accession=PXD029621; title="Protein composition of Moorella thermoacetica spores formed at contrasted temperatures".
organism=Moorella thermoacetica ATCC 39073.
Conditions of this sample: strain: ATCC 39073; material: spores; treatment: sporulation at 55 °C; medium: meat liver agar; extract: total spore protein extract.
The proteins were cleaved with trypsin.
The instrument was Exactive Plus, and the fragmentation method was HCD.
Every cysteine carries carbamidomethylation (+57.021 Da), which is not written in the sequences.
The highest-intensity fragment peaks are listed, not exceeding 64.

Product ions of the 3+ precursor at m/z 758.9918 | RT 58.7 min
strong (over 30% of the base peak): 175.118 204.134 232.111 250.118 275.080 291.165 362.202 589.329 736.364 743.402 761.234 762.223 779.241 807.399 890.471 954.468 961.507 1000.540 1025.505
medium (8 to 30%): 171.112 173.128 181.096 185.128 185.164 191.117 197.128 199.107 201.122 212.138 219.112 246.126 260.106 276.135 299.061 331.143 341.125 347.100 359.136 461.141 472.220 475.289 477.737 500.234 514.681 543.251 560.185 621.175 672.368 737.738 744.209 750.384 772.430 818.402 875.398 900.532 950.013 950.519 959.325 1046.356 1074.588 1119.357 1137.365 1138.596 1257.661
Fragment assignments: int(TP-CO) (171.11) | int(TP-H2O) (181.10) | int(LA) (185.13) | int(AF-CO) (191.12) | int(TP) (199.11) | y_2 (204.13) | int(AF) (219.11) | b_2 (275.08) | y_3 (291.17) | int(PTC-H2O) (341.13) | int(CGE) (347.10) | int(PTC) (359.14) | y_4 (362.20) | b_4 (461.14) | int(PTCL) (472.22) | y_5 (475.29) | y_9++ (477.74) | y_6 (589.33) | b_5 (621.18) | y_7-CH4SO (672.37) | y_7 (736.36) | y_8-CH4SO (743.40) | b_7-H2O (761.23) | b_7-NH3 (762.22) | b_7 (779.24) | y_8 (807.40) | y_9-CH4SO (890.47) | y_9 (954.47) | b_9-H2O (959.33) | y_10-CH4SO (961.51) | y_10 (1025.51) | y_11-CH4SO (1074.59) | b_10-H2O (1119.36) | b_10 (1137.37) | y_11 (1138.60)
Top candidate: NCGECGTPTCLAFAM(ox)NLASGK
Conf.: 99%
Modifications: oxidation on M15
Formula: C91H147N27O33S4
Mass error: -0.1 ppm
Matched intensity: 68%
Backbone bonds with an ion: 14 of 20
Measured neutral mass: 2273.954 Da
Residues whose order the peaks leave open: N1-C2, G3-E4, G6-T7, P8-C10, G20-K21